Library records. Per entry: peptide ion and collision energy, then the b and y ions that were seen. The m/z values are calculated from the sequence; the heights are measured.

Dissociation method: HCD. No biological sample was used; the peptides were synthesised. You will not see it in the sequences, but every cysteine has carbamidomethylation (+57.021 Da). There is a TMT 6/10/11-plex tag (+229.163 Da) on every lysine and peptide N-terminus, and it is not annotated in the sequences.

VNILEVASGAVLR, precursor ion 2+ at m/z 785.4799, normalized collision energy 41
```
175.119;979 [y(1)],
288.203;130 [y(2)],
329.239;689 [b(1)],
387.271;60 [y(3)],
443.282;999 [b(2)],
458.309;50 [y(4)],
515.330;110 [y(5)],
556.366;529 [b(3)],
602.362;110 [y(6)],
669.450;310 [b(4)],
673.399;170 [y(7)],
772.468;330 [y(8)],
798.492;709 [b(5)],
897.561;200 [b(6)],
901.510;200 [y(9)],
968.598;100 [b(7)],
1014.594;280 [y(10)],
1055.630;40 [b(8)],
1112.651;60 [b(9)],
1127.678;110 [y(11)],
1183.688;90 [b(10)],
1241.721;320 [y(12)],
1282.757;20 [b(11)]
```

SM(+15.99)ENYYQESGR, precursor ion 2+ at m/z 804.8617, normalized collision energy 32
```
175.119;400 [y(1)],
232.140;130 [y(2)],
317.202;539 [b(1)],
319.172;999 [y(3)],
448.215;180 [y(4)],
464.238;110 [b(2)],
576.274;150 [y(5)],
593.280;210 [b(3)],
707.323;260 [b(4)],
739.337;290 [y(6)],
870.386;490 [b(5)],
902.400;240 [y(7)],
1016.443;519 [y(8)],
1033.450;330 [b(6)],
1145.486;320 [y(9)],
1161.508;260 [b(7)],
1290.551;320 [b(8)],
1292.521;90 [y(10)],
1377.583;60 [b(9)],
1434.604;90 [b(10)]
```

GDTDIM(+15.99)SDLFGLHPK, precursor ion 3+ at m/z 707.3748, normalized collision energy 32
```
237.168;10 [y(2)++],
305.697;200 [y(3)++],
362.239;20 [y(4)++],
376.276;110 [y(1)],
390.750;80 [y(5)++],
402.219;40 [b(2)],
464.284;40 [y(6)++],
473.328;999 [y(2)],
520.826;90 [y(7)++],
578.340;10 [y(8)++],
610.387;160 [y(3)],
618.293;120 [b(4)],
621.856;10 [y(9)++],
695.374;10 [y(10)++],
723.471;20 [y(4)],
731.377;160 [b(5)],
751.916;10 [y(11)++],
780.493;110 [y(5)],
824.398;70 [b(13)++],
878.413;30 [b(6)],
927.561;60 [y(6)],
1080.472;130 [b(8)],
1193.556;50 [b(9)],
1340.624;20 [b(10)],
1397.646;50 [b(11)],
1510.730;60 [b(12)]
```

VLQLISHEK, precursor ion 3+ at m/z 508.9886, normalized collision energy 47
```
321.692;110 [y(3)++],
329.239;420 [b(1)],
365.208;30 [y(4)++],
376.276;370 [y(1)],
442.323;549 [b(2)],
505.318;470 [y(2)],
570.381;999 [b(3)],
642.377;110 [y(3)],
683.465;260 [b(4)],
729.409;150 [y(4)],
796.549;40 [b(5)],
842.493;20 [y(5)],
883.581;30 [b(6)]
```

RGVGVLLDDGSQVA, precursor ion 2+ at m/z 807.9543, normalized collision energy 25
```
189.123;40 [y(2)],
317.182;20 [y(3)],
386.271;40 [b(1)],
461.235;30 [y(5)],
462.813;40 [b(7)++],
520.327;509 [b(8)++],
542.361;30 [b(3)],
576.262;60 [y(6)],
577.840;979 [b(9)++],
606.351;50 [b(10)++],
649.867;80 [b(11)++],
698.451;60 [b(5)],
713.896;999 [b(12)++],
763.430;899 [b(13)++],
811.535;70 [b(6)],
917.457;20 [y(9)],
924.619;60 [b(7)],
1039.646;110 [b(8)],
1154.673;70 [b(9)],
1298.727;40 [b(11)],
1426.785;30 [b(12)]
```

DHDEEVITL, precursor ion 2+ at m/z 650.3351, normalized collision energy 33
```
132.102;20 [y(1)],
233.150;170 [y(2)],
345.197;10 [b(1)],
346.234;10 [y(3)],
363.666;110 [b(4)++],
428.188;999 [b(5)++],
477.722;460 [b(6)++],
482.256;20 [b(2)],
534.264;20 [b(7)++],
584.788;30 [b(8)++],
597.283;40 [b(3)],
726.326;30 [b(4)],
855.368;200 [b(5)],
954.437;200 [b(6)],
1067.521;60 [b(7)]
```

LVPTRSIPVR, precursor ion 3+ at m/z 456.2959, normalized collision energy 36
```
175.119;999 [y(1)],
186.124;90 [y(3)++],
274.187;30 [y(2)],
343.254;490 [b(1)],
371.240;500 [y(3)],
398.766;160 [b(5)++],
463.283;140 [y(8)++],
484.324;130 [y(4)],
498.824;480 [b(7)++],
512.817;110 [y(9)++],
547.350;190 [b(8)++],
571.356;340 [y(5)],
596.884;180 [b(9)++],
640.423;80 [b(4)],
883.556;30 [b(6)]
```

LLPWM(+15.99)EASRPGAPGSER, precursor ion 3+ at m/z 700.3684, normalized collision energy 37
```
175.119;619 [y(1)],
273.138;30 [y(5)++],
304.162;30 [y(2)],
343.254;749 [b(1)],
385.693;90 [y(8)++],
456.338;999 [b(2)],
463.744;110 [y(9)++],
507.260;50 [y(10)++],
542.778;370 [y(11)++],
545.268;170 [y(5)],
553.391;30 [b(3)],
607.300;70 [y(12)++],
616.305;40 [y(6)],
665.363;110 [b(9)++],
739.470;180 [b(4)],
770.379;649 [y(8)],
777.919;40 [b(12)++],
878.925;50 [y(16)++],
886.506;30 [b(5)],
898.472;20 [b(15)++],
962.993;40 [b(16)++]
```

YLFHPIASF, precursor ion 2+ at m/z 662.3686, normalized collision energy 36
```
166.086;30 [y(1)],
253.118;30 [y(2)],
324.155;10 [y(3)],
393.234;90 [b(1)],
395.726;450 [b(4)++],
444.252;90 [b(5)++],
500.795;80 [b(6)++],
506.318;270 [b(2)],
534.292;50 [y(5)],
536.313;40 [b(7)++],
579.829;10 [b(8)++],
653.386;999 [b(3)],
790.445;619 [b(4)]
```

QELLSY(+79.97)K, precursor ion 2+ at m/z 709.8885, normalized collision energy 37
```
358.229;649 [b(1)],
376.276;420 [y(1)],
487.271;999 [b(2)],
600.355;669 [b(3)],
619.305;190 [y(2)],
706.337;500 [y(3)],
713.440;460 [b(4)],
800.472;210 [b(5)],
819.422;350 [y(4)],
932.506;250 [y(5)],
1061.548;170 [y(6)]
```

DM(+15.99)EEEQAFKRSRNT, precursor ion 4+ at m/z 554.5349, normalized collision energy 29
```
345.197;166 [b(1)],
446.260;999 [y(9)+++],
489.274;833 [y(10)+++],
532.288;666 [y(11)+++],
621.275;166 [b(3)]
```

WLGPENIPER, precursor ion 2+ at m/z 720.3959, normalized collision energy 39
```
175.119;829 [y(1)],
304.162;20 [y(2)],
401.214;450 [y(3)],
416.250;999 [b(1)],
514.298;90 [y(4)],
529.334;480 [b(2)],
586.355;380 [b(3)],
628.341;270 [y(5)],
757.384;30 [y(6)],
812.450;170 [b(5)],
854.437;150 [y(7)],
911.458;380 [y(8)],
926.493;350 [b(6)],
1024.542;290 [y(9)],
1039.577;70 [b(7)]
```